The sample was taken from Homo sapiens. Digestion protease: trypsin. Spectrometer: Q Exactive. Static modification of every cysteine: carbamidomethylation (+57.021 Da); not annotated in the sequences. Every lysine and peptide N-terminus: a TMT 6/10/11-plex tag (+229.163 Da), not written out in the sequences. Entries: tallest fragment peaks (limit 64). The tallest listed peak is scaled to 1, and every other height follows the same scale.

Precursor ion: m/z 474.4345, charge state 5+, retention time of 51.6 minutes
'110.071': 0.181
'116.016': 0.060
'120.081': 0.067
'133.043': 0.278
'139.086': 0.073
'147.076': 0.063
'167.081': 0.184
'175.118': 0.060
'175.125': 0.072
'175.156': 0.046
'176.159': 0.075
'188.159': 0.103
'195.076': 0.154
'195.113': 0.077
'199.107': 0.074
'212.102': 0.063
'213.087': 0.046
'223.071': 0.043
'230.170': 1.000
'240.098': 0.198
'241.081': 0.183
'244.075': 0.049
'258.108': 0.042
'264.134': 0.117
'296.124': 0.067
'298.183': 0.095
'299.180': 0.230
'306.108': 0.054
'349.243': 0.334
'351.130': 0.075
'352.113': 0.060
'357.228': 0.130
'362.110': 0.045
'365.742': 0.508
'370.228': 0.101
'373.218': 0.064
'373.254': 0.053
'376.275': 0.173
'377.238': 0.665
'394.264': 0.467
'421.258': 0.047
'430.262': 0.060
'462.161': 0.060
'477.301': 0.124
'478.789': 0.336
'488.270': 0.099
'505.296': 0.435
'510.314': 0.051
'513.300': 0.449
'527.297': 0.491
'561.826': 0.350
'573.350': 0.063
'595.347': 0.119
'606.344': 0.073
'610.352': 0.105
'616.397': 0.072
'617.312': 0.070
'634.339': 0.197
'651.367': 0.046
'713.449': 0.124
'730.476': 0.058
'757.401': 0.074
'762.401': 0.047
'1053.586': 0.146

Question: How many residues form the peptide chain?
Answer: Its length is 15 residues.

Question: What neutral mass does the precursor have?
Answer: (m/z − 1.00728) × 5 = 2367.136 Da.

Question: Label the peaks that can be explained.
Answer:
  120.081 Imm-F
  133.043 Imm-C(cam)
  195.113 int. PP
  199.107 int. PT
  230.170 tag ion
  240.098 int. QE-H2O
  258.108 int. QE
  349.243 a1
  357.228 y4-NH3++
  362.110 int. PPS[Phospho]
  365.742 y4++
  376.275 y1
  377.238 b1
  421.258 y5-H2O++
  430.262 y5++
  477.301 a2
  478.789 y6++
  488.270 b2-NH3
  505.296 b2
  513.300 y7-H3PO4++
  561.826 y8-H3PO4++
  606.344 a3
  610.352 y9-H3PO4++
  616.397 y3-NH3
  617.312 b3-NH3
  634.339 b3
  713.449 y4-NH3
  730.476 y4
  762.401 b4

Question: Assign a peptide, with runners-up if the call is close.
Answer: FQEQECPPS[Phospho]PEPTRK
Reliability: almost certain, 99%

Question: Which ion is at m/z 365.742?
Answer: The signal at m/z 365.742 corresponds to y4++, namely the last 4 residues (PTRK), charge 2+.

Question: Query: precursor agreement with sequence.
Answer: The calculated value is m/z 474.4340, and the resulting error is +1.1 ppm.

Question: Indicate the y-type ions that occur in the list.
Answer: y1, y4, y5 and y6.

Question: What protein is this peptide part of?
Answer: Ras-related protein R-Ras2 (RRAS2, P62070), residues 178 to 192.